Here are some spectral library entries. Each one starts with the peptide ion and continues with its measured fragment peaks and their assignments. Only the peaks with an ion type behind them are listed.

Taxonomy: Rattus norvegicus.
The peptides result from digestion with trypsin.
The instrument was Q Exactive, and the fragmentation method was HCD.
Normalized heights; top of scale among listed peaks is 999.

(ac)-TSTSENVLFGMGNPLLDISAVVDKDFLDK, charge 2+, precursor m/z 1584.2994
262.139(69) (y2)
314.135(93) (b3-H2O)
332.146(74) (b3)
375.225(49) (y3)
401.166(140) (b4-H2O)
419.178(90) (b4)
430.192(29) (internal SENV)
439.256(39) (internal PLLD)
522.290(102) (y4)
530.209(173) (b5-H2O)
548.217(104) (b5)
620.286(35) (y5-NH3)
637.317(94) (y5)
644.250(50) (b6-H2O)
662.261(235) (b6)
733.334(43) (a7)
743.318(97) (b7-H2O)
744.309(71) (b7-NH3)
761.330(999) (b7)
765.416(178) (y6)
856.397(44) (b8-H2O)
857.391(58) (b8-NH3)
874.415(260) (b8)
880.439(158) (y7)
979.505(196) (y8)
1004.451(35) (b9-NH3)
1021.481(106) (b9)
1149.610(84) (y10)
1209.545(30) (b11)
1236.644(251) (y11)
1349.732(210) (y12)
1464.756(176) (y13)
1577.855(104) (y14)
1769.944(35) (y16-H2O)
1787.987(351) (y16)
1902.006(55) (y17)
1942.003(31) (y18-NH3)
1959.051(211) (y18)
2090.067(71) (y19)
2147.074(228) (y20)
2294.159(137) (y21)
2407.226(97) (y22)
ID confidence: 99%

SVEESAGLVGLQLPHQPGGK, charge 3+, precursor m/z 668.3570
143.118(56) (internal GL-CO)
147.113(73) (y1)
159.076(50) (internal SA)
159.113(999) (a2)
171.113(74) (internal GL)
187.108(382) (b2)
216.099(56) (internal SAG)
231.098(55) (internal EE-CO)
235.119(69) (internal PH)
241.082(66) (internal EE-H2O)
242.150(123) (internal LQ)
259.093(112) (internal EE)
299.172(82) (internal GLQ)
316.152(102) (b3)
329.183(65) (internal SAGL)
358.208(401) (y4)
363.177(78) (internal PHQ)
469.242(65) (y5-NH3)
486.266(53) (y5)
566.316(54) (y11 2+)
615.848(57) (y12 2+)
623.327(55) (y6)
720.377(467) (y7)
833.457(98) (y8)
944.493(69) (y9-NH3)
961.519(110) (y9)
1074.606(64) (y10)
1131.625(316) (y11)
1230.695(128) (y12)
ID confidence: 99%

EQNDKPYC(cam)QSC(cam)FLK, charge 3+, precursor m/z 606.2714
147.113(682) (y1)
240.098(921) (b2-H2O)
260.199(331) (y2)
407.268(230) (y3)
421.157(156) (internal PYC(cam))
469.165(146) (b4-H2O)
567.300(345) (y4)
601.770(162) (y9 2+)
654.328(889) (y5)
764.371(151) (y6-H2O)
765.361(531) (y6-NH3)
780.367(145) (y12 2+)
782.380(560) (y6)
857.384(179) (b7-H2O)
925.390(173) (y7-NH3)
942.417(544) (y7)
1105.496(189) (y8)
1202.531(999) (y9)
ID confidence: 99%

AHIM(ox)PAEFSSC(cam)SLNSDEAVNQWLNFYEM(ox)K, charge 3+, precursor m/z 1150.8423
147.113(136) (y1)
159.091(120) (W immonium)
202.083(150) (internal NS)
209.104(426) (b2)
230.150(125) (y2-CH4SO)
243.109(263) (internal NQ)
294.148(561) (y2)
298.141(171) (internal PAE)
316.112(129) (internal DEA)
322.187(394) (b3)
405.179(347) (y3-H2O)
423.191(357) (y3)
469.223(758) (b4)
522.255(226) (y4-CH4SO)
586.254(703) (y4)
637.315(225) (b6)
669.325(203) (y5-CH4SO)
733.322(481) (y5)
766.354(554) (b7)
783.368(407) (y6-CH4SO)
847.365(999) (y6)
896.453(328) (y7-CH4SO)
913.422(450) (b8)
960.449(660) (y7)
1000.453(268) (b9)
1082.530(279) (y8-CH4SO)
1087.489(203) (b10)
1146.528(638) (y8)
1229.517(125) (b11-H2O)
1247.524(196) (b11)
1257.568(153) (y9-NH3)
1274.593(209) (y9)
1316.540(152) (b12-H2O)
1324.633(357) (y10-CH4SO)
1334.552(167) (b12)
1335.563(185) (b12 iso1)
1371.599(125) (y10-NH3)
1372.609(145) (y10-NH3 iso1)
1383.635(123) (b13-CH4SO)
1388.631(650) (y10)
1389.633(756) (y10 iso1)
1447.637(258) (b13)
1448.636(311) (b13 iso1)
1487.705(220) (y11)
1488.703(288) (y11 iso1)
1561.688(196) (b14)
ID confidence: 99%